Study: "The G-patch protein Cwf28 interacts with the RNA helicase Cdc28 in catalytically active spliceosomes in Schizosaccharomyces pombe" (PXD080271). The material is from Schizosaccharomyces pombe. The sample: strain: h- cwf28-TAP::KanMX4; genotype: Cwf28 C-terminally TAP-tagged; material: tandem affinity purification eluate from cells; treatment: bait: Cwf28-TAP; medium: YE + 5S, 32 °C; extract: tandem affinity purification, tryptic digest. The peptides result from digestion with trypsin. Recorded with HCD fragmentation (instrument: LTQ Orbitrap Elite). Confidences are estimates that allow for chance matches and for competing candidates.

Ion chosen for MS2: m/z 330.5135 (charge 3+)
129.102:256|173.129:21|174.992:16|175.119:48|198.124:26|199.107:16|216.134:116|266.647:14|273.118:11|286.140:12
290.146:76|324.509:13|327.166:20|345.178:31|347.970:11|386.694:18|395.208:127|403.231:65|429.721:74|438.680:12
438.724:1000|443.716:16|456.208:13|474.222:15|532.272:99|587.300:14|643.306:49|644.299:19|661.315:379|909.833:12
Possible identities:
* LSKEEIDR (prob. 99%)
Modified residues: none
Elemental formula: C41H72N12O16
Calculated mass: 988.5189 Da
Backbone bonds with an ion: 7 of 7
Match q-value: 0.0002
Precursor neutral mass: 988.519 Da
Order not fixed by the main ion series: none
Fragment matches:
129.102:256 n/a|173.129:21 a2|174.992:16 n/a|175.119:48 y1|198.124:26 int SK-18|199.107:16 n/a|216.134:116 int SK|266.647:14 n/a|273.118:11 y2-17|286.140:12 n/a
290.146:76 y2|324.509:13 p-18(3+)|327.166:20 int SKE-18|345.178:31 int SKE|347.970:11 n/a|386.694:18 y6-17(2+)|395.208:127 y6(2+)|403.231:65 y3|429.721:74 y7-18(2+)|438.680:12 n/a
438.724:1000 y7(2+)|443.716:16 n/a|456.208:13 n/a|474.222:15 int SKEE|532.272:99 y4|587.300:14 b5|643.306:49 y5-18|644.299:19 n/a|661.315:379 y5|909.833:12 n/a